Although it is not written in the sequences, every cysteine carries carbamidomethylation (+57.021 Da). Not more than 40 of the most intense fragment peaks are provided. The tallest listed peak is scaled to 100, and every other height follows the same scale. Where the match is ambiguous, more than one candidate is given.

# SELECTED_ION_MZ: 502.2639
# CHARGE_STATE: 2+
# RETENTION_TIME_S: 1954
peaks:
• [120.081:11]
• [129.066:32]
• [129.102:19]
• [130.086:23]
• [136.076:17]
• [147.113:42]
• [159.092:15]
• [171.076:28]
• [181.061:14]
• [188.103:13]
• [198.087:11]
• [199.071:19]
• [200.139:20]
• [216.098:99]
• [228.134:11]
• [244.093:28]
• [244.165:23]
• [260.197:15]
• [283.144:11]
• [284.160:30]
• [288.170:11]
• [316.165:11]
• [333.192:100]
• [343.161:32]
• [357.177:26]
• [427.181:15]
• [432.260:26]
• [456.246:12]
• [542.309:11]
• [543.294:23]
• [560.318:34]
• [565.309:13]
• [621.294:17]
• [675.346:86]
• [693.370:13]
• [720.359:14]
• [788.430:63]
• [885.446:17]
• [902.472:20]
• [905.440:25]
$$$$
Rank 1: TNIDQVWK
Confidence: 0.99
PTMs: none | Formula: C45H70N12O14 | Share of listed intensity explained: 74% | Observed mass: 1002.513 Da | Order taken from the database: none
Fragment assignments:
m/z 333.192: y2
m/z 216.098: b2
m/z 675.346: y5
m/z 788.430: y6
m/z 147.113: y1
m/z 560.318: y4
m/z 343.161: NID internal
m/z 244.093: DQ internal
m/z 432.260: y3
m/z 357.177: IDQ internal
m/z 130.086: y1-NH3
m/z 543.294: y4-NH3
m/z 902.472: y7
m/z 200.139: NI-CO internal
m/z 129.102: y1-H2O
m/z 199.071: b2-NH3
m/z 885.446: y7-NH3
m/z 159.092: Imm-W
m/z 427.181: b4-NH3
m/z 188.103: a2
m/z 456.246: IDQV internal
m/z 228.134: NI internal
m/z 316.165: y2-NH3
m/z 198.087: b2-H2O
m/z 542.309: y4-H2O

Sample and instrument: The proteins had been digested by trypsin. These spectra were measured on Orbitrap Fusion.